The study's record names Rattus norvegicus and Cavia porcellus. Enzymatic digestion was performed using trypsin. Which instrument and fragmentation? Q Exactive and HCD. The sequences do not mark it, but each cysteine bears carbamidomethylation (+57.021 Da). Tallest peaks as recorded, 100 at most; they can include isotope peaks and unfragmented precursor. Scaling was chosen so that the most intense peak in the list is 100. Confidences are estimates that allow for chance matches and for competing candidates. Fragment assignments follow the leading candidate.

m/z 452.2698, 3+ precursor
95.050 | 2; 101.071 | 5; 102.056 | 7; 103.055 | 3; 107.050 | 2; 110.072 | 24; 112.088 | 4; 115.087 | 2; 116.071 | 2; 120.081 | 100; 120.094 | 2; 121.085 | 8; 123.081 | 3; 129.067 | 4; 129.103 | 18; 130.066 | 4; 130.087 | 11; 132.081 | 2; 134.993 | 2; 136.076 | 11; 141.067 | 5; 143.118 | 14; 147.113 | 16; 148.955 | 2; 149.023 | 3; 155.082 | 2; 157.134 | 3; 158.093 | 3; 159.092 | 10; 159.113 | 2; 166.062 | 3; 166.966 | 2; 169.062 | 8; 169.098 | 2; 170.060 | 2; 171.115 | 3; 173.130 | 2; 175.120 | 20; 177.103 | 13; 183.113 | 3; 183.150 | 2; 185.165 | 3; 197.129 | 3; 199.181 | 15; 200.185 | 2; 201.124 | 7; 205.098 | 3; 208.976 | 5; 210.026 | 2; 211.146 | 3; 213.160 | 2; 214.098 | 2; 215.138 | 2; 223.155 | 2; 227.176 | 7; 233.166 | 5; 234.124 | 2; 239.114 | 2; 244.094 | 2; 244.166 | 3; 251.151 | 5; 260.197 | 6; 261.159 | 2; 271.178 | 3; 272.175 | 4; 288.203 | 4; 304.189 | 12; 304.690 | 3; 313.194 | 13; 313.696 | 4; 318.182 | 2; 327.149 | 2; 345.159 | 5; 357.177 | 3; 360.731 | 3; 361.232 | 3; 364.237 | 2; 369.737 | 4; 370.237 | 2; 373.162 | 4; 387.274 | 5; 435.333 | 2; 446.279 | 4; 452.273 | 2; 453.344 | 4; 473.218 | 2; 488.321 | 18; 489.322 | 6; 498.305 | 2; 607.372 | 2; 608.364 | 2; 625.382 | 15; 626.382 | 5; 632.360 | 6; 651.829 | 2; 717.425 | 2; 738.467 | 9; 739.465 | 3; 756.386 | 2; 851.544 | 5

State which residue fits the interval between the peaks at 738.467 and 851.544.
The step is 113.077; leucine or isoleucine (L/I) has residue mass 113.084 and matches it.

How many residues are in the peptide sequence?
12 amino acid residues.

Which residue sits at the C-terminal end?
Arginine, symbol R.

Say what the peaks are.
{"175.120": "y1", "288.203": "y2", "387.274": "y3", "488.321": "y4", "625.382": "y5", "313.194": "y5^2+", "738.467": "y6", "369.737": "y6^2+", "851.544": "y7", "244.094": "b3", "158.093": "y1-17", "271.178": "y2-17", "607.372": "y5-18", "304.189": "y5-18^2+", "360.731": "y6-18^2+", "169.062": "b2-18", "102.056": "a1", "173.130": "internal TV-28", "177.103": "internal GF-28", "183.113": "internal TV-18", "185.165": "internal VL-28", "199.181": "internal LL-28", "201.124": "internal TV", "205.098": "internal GF", "213.160": "internal VL", "223.155": "internal LH-28", "227.176": "internal LL", "233.166": "internal FL-28", "239.114": "internal HT", "251.151": "internal LH", "261.159": "internal FL", "318.182": "internal GFL", "364.237": "internal LLH", "110.072": "immonium H", "112.088": "immonium R-17", "120.081": "immonium F", "121.085": "immonium F isotope", "200.185": "internal LL-28 isotope", "304.690": "y5-18^2+ isotope", "313.696": "y5^2+ isotope", "361.232": "y6-18^2+ isotope", "370.237": "y6^2+ isotope", "489.322": "y4 isotope", "626.382": "y5 isotope", "739.465": "y6 isotope"}

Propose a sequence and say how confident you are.
EGGFLLLHTVLR (confidence 0.99)

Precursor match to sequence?
The theoretical m/z is 452.2662, which gives an error of +7.9 ppm.

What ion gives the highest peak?
m/z 120.081 is labelled immonium F, which refers to the immonium ion of phenylalanine.